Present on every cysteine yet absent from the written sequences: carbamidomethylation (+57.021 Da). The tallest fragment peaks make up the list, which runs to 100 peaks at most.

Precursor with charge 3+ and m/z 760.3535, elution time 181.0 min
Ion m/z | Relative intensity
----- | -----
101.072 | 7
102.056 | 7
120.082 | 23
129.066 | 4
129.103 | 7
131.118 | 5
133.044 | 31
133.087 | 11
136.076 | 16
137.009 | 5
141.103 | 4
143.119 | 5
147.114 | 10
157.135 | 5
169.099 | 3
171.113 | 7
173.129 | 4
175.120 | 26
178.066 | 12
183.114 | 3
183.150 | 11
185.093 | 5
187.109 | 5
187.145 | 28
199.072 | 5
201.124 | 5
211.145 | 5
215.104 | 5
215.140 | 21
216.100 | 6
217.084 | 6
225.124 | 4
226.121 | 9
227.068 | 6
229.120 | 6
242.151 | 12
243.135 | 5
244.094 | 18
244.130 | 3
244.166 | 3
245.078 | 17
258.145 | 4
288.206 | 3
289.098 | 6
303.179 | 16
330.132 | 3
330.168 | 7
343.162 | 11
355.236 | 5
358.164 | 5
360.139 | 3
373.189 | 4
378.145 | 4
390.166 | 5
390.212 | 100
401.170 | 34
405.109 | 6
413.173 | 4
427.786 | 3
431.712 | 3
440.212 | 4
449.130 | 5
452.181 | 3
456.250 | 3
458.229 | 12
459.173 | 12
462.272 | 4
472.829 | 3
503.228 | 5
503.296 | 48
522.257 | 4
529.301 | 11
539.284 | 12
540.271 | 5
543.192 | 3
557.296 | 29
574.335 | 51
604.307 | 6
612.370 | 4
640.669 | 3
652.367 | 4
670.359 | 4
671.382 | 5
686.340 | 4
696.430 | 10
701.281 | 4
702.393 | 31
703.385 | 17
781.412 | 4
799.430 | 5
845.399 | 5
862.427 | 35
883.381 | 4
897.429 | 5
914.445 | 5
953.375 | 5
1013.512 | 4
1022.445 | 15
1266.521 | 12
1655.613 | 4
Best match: TLDQVLEDVDQ(deam)CCQALSQR
Est. probability: 0.99
Modified residues: deamidation on Q11
From protein: Metaxin-2 (MTX2, O75431)
Residues: 178-196
Measured neutral mass: 2278.039 Da
Annotated peaks: 390.212 is y(3), 574.335 is y(5), 503.296 is y(4), 862.427 is y(7), 133.044 is immonium C(cam), 702.393 is y(6), 557.296 is b(5), 187.145 is a(2), 175.120 is y(1), 215.140 is b(2), 244.094 is int(DQ), 245.078 is int(ED), 303.179 is y(2), 1022.445 is y(8), 459.173 is int(EDVD), 458.229 is b(4), 1266.521 is y(10), 539.284 is b(5)-H2O, 343.162 is int(DQV), 529.301 is a(5), 102.056 is immonium E, 101.072 is immonium Q, 330.168 is b(3), 289.098 is int(CQ), 217.084 is int(ED-CO), 216.100 is int(SQ), 405.109 is int(DQ(deam)C), 229.120 is int(LD), 227.068 is int(ED-H2O), 897.429 is b(8)-NH3, 799.430 is b(7), 243.135 is int(LE), 187.109 is int(DV-CO), 914.445 is b(8), 845.399 is y(7)-NH3, 540.271 is b(5)-NH3, 201.124 is int(LS), 215.104 is int(DV), 358.164 is int(LED), 449.130 is int(CCQ), 652.367 is b(6)-H2O, 373.189 is y(3)-NH3, 781.412 is b(7)-H2O, 1013.512 is b(9), 440.212 is b(4)-H2O, 225.124 is int(LE-H2O), 173.129 is int(LS-CO), 431.712 is y(7)++, 330.132 is int(DVD), 183.114 is int(LS-H2O), 456.250 is int(LDQV)

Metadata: Material from Homo sapiens was analysed. Sample details: method: Q Exactive, LC-MS/MS. Protein digestion was performed with trypsin. The peptide ions were fragmented by HCD.